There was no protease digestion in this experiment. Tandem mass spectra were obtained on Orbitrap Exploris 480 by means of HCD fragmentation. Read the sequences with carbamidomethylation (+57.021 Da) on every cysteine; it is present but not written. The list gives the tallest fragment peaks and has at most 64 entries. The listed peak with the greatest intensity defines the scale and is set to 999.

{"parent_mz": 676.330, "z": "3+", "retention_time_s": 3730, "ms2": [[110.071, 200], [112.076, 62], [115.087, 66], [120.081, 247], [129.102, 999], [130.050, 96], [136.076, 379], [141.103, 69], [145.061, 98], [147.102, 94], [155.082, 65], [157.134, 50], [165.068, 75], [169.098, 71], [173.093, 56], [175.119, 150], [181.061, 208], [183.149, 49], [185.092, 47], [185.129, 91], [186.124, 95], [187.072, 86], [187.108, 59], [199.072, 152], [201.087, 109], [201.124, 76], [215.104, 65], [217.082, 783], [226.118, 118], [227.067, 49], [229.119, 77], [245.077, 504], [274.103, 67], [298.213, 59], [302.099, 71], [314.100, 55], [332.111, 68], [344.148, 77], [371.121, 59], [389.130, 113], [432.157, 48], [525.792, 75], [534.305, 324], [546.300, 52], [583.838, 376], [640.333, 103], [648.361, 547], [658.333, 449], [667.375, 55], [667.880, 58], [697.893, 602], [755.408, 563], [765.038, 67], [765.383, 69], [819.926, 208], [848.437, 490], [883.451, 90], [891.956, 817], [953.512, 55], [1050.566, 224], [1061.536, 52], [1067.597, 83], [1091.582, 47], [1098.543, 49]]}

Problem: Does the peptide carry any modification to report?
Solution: No, none to report.

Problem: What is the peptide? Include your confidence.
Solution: DESGEDVEVPYVRYTIR
Est. probability: 0.99

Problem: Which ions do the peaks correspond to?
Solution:
175.119  y1
1067.597  y8
534.305  y8++
583.838  y9++
648.361  y10++
697.893  y11++
755.408  y12++
819.926  y13++
848.437  y14++
891.956  y15++
245.077  b2
332.111  b3
389.130  b4
186.124  y3-H2O++
953.512  y7-NH3
1050.566  y8-NH3
525.792  y8-NH3++
883.451  y15-NH3++
227.067  b2-H2O
314.100  b3-H2O
371.121  b4-H2O
217.082  a2
145.061  internal SG
187.072  internal GE
187.108  internal DV-CO
201.124  internal VE-CO
215.104  internal DV
229.119  internal VE
274.103  internal ESG
302.099  internal GED
344.148  internal EDV
136.076  imm. Y

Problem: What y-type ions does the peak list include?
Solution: y1, y8, y9, y10, y11, y12, y13, y14 and y15.

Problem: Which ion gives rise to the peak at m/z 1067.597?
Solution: Identity of m/z 1067.597: y8 - the last 8 residues (PYVRYTIR), charge 1+.